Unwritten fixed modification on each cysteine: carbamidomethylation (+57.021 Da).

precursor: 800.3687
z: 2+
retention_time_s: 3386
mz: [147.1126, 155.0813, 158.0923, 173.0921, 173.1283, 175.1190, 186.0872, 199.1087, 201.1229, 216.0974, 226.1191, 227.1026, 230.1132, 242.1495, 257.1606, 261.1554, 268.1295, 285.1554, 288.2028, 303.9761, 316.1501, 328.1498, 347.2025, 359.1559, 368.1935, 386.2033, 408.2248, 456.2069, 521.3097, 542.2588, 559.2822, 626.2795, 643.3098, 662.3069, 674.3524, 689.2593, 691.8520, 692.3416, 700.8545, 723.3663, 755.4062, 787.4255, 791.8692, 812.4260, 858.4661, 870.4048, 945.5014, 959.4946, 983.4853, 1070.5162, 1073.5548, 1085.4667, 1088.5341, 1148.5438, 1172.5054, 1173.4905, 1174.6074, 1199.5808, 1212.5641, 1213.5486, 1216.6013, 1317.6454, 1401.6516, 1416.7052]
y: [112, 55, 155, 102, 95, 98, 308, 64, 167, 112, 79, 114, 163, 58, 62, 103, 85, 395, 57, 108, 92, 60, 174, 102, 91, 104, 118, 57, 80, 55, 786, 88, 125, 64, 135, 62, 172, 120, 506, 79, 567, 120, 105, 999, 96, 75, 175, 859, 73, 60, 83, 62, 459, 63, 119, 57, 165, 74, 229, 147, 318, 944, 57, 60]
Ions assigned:
147.1126	y1
155.0813	b2-H2O
173.0921	b2
261.1554	y2
408.2248	y3
521.3097	y4
723.3663	y6
870.4048	y7
983.4853	y8
1212.5641	y11
Possible identities:
1. ATSQGGDLM(ox)SDLFNK (very likely)
Mods: oxidation on M9
Formula: C66H106N18O26S
Mass error: -1.1 ppm
Bonds covered: 9 of 14
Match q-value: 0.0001
Organism: Bos taurus
Precursor neutral mass: 1598.723 Da

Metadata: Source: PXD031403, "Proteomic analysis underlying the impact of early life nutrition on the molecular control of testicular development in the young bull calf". Organism(s): Bos taurus. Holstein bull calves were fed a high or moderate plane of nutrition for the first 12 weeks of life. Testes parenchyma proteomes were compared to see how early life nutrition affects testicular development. Experimental condition: material: testes parenchyma. The protease used was trypsin. MS/MS on Q Exactive, fragmentation by HCD.